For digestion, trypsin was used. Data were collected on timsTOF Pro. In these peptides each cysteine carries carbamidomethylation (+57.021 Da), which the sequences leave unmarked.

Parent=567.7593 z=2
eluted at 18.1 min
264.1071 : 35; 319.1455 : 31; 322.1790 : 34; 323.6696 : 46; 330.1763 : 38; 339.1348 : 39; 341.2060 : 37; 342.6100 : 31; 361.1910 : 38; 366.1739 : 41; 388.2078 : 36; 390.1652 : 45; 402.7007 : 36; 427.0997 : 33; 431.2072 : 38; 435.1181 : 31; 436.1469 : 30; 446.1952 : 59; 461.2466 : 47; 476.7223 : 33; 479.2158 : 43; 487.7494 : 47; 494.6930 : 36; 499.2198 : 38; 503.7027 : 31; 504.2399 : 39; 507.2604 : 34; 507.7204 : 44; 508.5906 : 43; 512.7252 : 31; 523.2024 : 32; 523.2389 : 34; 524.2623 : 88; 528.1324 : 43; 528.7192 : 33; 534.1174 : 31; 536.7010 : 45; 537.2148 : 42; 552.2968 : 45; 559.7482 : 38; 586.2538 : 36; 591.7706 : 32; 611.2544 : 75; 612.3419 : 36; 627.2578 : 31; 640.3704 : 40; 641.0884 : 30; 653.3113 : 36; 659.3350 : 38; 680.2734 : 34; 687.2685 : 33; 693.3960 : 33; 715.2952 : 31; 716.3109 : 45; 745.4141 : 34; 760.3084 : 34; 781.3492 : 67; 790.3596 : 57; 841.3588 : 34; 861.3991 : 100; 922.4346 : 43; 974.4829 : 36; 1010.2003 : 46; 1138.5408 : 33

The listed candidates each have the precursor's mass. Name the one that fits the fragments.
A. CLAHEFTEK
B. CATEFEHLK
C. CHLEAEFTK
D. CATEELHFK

Answer: A
Matches (b and y ions) = 8 for A, 2 for B, 4 for C and 3 for D.

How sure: near certain, 99%
Peak labels: 431.21 y7++, 487.75 y8++, 524.26 y4, 611.25 b5, 653.31 y5, 790.36 y6, 841.36 b7-H2O, 861.40 y7, 974.48 y8